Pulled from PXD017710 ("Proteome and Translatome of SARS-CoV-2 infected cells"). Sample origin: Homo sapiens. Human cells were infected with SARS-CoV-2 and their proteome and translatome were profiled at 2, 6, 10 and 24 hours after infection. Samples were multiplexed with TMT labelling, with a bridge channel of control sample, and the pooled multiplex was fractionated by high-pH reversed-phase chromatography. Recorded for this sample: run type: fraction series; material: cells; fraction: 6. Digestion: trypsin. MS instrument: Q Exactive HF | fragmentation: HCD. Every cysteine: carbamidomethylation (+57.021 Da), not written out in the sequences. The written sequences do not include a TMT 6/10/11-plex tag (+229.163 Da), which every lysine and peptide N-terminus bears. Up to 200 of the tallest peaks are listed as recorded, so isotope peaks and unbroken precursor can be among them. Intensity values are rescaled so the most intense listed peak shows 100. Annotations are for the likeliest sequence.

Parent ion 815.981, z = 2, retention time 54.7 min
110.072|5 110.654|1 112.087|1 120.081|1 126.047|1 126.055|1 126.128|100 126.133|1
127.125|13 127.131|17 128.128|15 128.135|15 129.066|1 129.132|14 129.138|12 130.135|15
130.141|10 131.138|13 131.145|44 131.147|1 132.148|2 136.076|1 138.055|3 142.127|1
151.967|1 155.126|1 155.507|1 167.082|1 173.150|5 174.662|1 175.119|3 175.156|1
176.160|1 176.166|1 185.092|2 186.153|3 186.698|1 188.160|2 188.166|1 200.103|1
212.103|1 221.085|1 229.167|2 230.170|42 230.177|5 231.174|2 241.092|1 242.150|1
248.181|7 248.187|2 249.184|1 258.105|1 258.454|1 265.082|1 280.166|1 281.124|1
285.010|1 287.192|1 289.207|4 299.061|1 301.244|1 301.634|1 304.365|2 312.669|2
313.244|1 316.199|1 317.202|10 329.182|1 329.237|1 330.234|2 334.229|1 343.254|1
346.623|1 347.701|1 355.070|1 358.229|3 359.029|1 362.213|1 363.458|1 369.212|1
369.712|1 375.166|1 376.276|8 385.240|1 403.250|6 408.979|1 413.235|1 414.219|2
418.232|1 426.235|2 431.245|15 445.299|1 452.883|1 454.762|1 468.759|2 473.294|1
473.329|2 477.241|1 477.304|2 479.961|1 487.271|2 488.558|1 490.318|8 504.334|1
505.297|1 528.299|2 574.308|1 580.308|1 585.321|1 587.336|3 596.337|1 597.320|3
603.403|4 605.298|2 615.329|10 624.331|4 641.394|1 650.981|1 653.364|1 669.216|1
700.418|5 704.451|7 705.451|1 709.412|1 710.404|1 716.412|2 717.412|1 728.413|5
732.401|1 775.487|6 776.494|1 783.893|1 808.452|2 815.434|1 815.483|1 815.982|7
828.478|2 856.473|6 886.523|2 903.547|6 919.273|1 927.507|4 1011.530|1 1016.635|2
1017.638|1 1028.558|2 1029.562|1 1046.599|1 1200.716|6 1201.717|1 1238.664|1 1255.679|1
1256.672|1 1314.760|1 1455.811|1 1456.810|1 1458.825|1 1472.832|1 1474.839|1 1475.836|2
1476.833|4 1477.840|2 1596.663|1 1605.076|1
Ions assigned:
- 376.276: y1
- 490.318: y2
- 603.403: y3
- 704.451: y4
- 775.487: y5
- 903.547: y6
- 1016.635: y7
- 1200.716: y9
- 1314.760: y10
- 317.202: b1
- 431.245: b2
- 528.299: b3
- 615.329: b4
- 728.413: b5
- 856.473: b6
- 927.507: b7
- 1028.558: b8
- 1255.679: b10
- 473.294: y2-NH3
- 886.523: y6-NH3
- 413.235: b2-H2O
- 414.219: b2-NH3
- 597.320: b4-H2O
- 710.404: b5-H2O
- 1011.530: b8-NH3
- 1238.664: b10-NH3
- 289.207: a1
- 403.250: a2
- 587.336: a4
- 700.418: a5
- 828.478: a6
- 815.982: p^2+
- 167.082: PS-H2O internal
- 185.092: PS internal
- 200.103: QA internal
- 212.103: NP internal
- 242.150: IQ internal
- 329.182: SIQ internal
- 426.235: PSIQ internal
- 230.170: intact tag
- 126.128: reporter
- 126.133: reporter
- 127.125: reporter
- 127.131: reporter
- 128.128: reporter
- 128.135: reporter
- 129.132: reporter
- 129.138: reporter
- 130.135: reporter
- 130.141: reporter
- 131.138: reporter
- 131.145: reporter
- 131.147: reporter
- 132.148: reporter isotope
- 231.174: intact tag isotope
- 705.451: y4 isotope
- 776.494: y5 isotope
- 1017.638: y7 isotope
- 1029.562: b8 isotope
- 1201.717: y9 isotope
- 1256.672: b10 isotope
Peptide candidates:
1. SNPSIQATLNK (99%)
Modified residues: only the fixed ones; Elemental formula: C65[13C]8H125N17[15N]2O22; Calculated monoisotopic mass: 1629.9456 Da; Intensity explained: 78%; Protein's organism: Homo sapiens; Precursor neutral mass: 1629.947 Da; Residues the ladder does not order: none